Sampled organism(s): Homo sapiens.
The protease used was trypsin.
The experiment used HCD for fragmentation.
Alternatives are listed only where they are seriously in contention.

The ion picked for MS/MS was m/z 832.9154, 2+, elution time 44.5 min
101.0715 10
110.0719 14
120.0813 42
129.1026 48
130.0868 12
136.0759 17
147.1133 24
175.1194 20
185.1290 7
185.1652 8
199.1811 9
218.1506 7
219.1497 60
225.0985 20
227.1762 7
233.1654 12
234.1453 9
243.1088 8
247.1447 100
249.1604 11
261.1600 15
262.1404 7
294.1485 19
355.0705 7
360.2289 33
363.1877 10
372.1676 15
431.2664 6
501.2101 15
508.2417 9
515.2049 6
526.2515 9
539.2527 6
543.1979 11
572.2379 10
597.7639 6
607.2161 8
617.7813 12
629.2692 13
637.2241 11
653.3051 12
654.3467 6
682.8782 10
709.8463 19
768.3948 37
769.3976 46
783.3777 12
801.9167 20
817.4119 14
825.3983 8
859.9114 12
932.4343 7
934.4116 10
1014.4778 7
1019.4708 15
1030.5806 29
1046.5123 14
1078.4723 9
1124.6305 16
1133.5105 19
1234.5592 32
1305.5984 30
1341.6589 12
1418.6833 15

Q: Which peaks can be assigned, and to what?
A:
  247.1447 b2
  219.1497 a2
  129.1026 y1-18
  120.0813 immonium F
  360.2289 b3
  1234.5592 y10
  1305.5984 y11
  147.1133 y1
  709.8463 y12^2+
  1133.5105 y9
  136.0759 immonium Y
  1019.4708 y8
  1418.6833 y12
  261.1600 int(FL)
  817.4119 y6
  233.1654 int(FL-28)
  783.3777 y13^2+
  653.3051 y11^2+
  130.0868 y1-17
  617.7813 y10^2+
  363.1877 y3
  508.2417 y4-18
  526.2515 y4
  185.1290 int(LA)
  262.1404 y2
  932.4343 y7
  431.2664 b4
  654.3467 y5

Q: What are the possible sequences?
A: VFLATNSDYKYTDK
Match confidence: very strong

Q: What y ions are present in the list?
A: y1, y2, y3, y4, y5, y6, y7, y8, y9, y10, y11, y12 and y13.